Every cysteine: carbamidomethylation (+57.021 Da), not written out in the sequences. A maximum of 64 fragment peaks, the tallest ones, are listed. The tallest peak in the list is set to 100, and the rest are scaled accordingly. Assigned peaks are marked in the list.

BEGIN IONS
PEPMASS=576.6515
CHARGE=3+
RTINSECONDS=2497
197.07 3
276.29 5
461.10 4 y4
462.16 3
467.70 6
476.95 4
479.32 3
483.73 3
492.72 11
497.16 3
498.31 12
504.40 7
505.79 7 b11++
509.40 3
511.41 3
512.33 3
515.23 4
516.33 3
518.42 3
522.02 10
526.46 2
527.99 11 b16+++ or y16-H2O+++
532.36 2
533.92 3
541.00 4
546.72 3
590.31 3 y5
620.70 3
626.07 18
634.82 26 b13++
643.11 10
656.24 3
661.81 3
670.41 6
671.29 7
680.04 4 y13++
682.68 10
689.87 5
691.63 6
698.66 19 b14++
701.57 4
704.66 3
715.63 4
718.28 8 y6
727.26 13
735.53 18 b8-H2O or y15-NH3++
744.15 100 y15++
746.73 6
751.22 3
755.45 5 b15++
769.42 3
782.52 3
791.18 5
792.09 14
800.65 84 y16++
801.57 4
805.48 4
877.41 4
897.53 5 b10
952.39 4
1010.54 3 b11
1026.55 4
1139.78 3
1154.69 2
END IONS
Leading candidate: KLGAIRGGGSLQEKNAE
How sure: very high
Mods: none
Calculated monoisotopic mass: 1726.9326 Da
Mass error: +0.0 ppm
Bonds covered: 9 of 16
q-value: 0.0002
Source protein: Uncharacterized protein C458.02c (SPAC458.02c, Q9P3W6)
Residues: 38-54
Taxon: Schizosaccharomyces pombe

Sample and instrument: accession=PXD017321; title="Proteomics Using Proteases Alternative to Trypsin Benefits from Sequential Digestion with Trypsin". Sample: Schizosaccharomyces pombe OY26. Recorded for this sample: strain: oy26; material: whole cell lysate; extract: in-gel digest with GluC. Digest: Glu-C. Data were collected with CID fragmentation on LTQ Orbitrap Elite. Expect fragment mass errors of up to 0.5 m/z.